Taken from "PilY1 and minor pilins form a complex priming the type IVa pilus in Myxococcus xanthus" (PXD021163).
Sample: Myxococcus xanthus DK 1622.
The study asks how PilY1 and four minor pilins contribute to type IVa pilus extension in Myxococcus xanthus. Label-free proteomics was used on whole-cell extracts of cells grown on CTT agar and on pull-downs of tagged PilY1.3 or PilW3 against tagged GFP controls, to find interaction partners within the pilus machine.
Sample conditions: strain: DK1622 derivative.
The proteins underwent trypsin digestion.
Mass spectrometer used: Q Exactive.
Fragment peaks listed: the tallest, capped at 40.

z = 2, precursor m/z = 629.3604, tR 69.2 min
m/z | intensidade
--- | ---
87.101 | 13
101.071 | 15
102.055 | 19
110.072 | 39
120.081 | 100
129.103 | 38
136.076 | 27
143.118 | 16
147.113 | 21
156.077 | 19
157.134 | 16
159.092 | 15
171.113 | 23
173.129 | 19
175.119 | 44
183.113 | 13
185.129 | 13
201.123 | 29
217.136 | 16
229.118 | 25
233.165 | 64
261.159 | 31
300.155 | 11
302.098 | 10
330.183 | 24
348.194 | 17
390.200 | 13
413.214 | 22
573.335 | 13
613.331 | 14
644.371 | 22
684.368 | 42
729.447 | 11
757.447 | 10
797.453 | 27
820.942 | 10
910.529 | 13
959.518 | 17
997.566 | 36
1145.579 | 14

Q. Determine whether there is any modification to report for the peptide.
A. No, none.

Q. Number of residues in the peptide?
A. Length: 11 residues.

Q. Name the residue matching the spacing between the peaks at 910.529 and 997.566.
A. Peak-to-peak difference 87.037; matches serine (S), residue mass 87.032.

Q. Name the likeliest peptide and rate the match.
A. LFSLLASIHEK (prob. 90%)

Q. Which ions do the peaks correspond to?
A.
mz,ion
102.06,imm. E
110.07,imm. H
120.08,imm. F
129.10,y1-H2O
147.11,y1
157.13,int LA-CO
173.13,int SL-CO
183.11,int SL-H2O
185.13,int LA
201.12,int SL
233.17,a2
261.16,b2
330.18,b3-H2O
348.19,b3
413.21,y3
613.33,y5
684.37,y6
797.45,y7
910.53,y8
997.57,y9

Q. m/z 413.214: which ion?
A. The ion y3 accounts for m/z 413.214: the last 3 residues (HEK), charge 1+.

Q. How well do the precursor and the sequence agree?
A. Theoretical m/z = 629.3637, thus error = -5.3 ppm.

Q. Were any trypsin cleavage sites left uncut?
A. No missed sites.

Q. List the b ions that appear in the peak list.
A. b2 and b3.